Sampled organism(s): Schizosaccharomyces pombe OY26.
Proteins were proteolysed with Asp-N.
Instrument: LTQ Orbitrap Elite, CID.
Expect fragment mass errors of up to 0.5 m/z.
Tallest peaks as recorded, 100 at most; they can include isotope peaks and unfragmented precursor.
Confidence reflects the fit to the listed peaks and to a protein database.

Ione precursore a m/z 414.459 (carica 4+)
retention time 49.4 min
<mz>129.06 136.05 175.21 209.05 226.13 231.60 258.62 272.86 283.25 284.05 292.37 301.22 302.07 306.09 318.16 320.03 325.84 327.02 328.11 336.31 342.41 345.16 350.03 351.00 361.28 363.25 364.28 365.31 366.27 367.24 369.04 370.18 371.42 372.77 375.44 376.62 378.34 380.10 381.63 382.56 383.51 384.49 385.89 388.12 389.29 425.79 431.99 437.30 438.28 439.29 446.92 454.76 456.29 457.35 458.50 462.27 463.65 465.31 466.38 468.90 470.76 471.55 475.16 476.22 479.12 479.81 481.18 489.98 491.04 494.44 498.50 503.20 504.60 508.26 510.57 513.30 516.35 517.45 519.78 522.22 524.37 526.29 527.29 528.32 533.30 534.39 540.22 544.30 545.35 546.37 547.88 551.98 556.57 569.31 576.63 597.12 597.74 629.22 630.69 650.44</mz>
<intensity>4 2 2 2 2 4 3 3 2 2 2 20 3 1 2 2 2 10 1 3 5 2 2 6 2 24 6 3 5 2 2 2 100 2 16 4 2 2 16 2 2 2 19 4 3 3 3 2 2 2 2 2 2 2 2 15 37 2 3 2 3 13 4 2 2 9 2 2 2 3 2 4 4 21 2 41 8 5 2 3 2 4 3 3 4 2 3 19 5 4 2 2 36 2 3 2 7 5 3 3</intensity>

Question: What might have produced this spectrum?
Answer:
#1 DKYHPGYFGKVGMR (very high)

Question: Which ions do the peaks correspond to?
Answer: 363.25 [y(3)], 462.27 [y(4)], 508.26 [y(9) 2+], 556.57 [y(10) 2+], 371.42 [y(10) 3+], 471.55 [y(12) 3+], 544.30 [b(4)], 364.28 [y(3) M+1], 545.35 [b(4) M+1]

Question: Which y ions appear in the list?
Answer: y3, y4, y9, y10 and y12.

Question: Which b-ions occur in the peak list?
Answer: b4.

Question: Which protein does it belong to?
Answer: Large ribosomal subunit protein uL15A (rpl2802, P36585), residues 46 to 59; the same sequence is also encoded elsewhere (other genes: 1).

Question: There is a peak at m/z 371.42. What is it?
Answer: The peak at m/z 371.42 comes from y(10) 3+, that is, the last 10 residues (PGYFGKVGMR), charge 3+.